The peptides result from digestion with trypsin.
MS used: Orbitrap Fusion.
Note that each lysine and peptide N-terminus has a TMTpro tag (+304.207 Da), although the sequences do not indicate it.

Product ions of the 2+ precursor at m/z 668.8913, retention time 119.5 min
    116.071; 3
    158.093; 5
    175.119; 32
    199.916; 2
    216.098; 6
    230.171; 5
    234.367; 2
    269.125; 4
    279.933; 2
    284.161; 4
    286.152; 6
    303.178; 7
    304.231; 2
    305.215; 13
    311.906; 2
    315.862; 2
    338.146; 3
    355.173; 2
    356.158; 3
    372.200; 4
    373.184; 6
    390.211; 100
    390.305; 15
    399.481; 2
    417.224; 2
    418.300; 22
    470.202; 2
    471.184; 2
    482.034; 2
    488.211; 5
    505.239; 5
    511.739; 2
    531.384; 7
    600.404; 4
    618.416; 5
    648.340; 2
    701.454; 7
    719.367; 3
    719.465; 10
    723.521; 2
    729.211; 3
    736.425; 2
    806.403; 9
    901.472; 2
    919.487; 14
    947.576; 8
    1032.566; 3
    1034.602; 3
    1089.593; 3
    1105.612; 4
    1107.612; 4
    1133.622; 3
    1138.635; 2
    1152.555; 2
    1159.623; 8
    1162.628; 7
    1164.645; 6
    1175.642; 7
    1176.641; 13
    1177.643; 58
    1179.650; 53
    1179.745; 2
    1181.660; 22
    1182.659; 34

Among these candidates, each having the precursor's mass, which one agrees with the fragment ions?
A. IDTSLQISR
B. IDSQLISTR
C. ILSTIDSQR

C (ILSTIDSQR). b and y ions with a match: 3 for A, 3 for B and 13 for C.

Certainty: near certain, 99%
Fragment ions: {"390.21": "y3", "175.12": "y1", "418.30": "b1", "390.31": "a1", "919.49": "y8", "305.22": "cleaved tag", "719.47": "b4", "806.40": "y7", "947.58": "b6", "531.38": "b2", "701.45": "b4-H2O", "303.18": "y2", "216.10": "internal SQ", "373.18": "y3-NH3", "286.15": "y2-NH3", "618.42": "b3", "505.24": "y4", "158.09": "y1-NH3", "488.21": "y4-NH3", "600.40": "b3-H2O", "372.20": "y3-H2O", "1034.60": "b7", "719.37": "y6", "901.47": "y8-H2O"}